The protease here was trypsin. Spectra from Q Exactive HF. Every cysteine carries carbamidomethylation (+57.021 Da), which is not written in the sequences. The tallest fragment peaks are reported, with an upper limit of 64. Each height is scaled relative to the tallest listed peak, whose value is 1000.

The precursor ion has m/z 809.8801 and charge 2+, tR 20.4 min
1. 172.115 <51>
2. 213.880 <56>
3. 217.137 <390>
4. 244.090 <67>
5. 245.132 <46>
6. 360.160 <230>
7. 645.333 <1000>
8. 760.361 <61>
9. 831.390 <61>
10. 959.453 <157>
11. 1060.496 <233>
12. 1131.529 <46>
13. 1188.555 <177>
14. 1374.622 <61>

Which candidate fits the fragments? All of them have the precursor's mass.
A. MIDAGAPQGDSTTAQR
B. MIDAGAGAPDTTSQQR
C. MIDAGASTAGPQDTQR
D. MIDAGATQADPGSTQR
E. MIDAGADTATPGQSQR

MIDAGATQADPGSTQR, listed as D.

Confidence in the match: almost certain
Peak identities:
- 645.333: y(6)
- 217.137: a(2)
- 1060.496: y(10)
- 360.160: b(3)
- 1188.555: y(12)
- 959.453: y(9)
- 244.090: internal-DAG
- 760.361: y(7)
- 831.390: y(8)
- 1374.622: y(14)
- 1131.529: y(11)
- 245.132: b(2)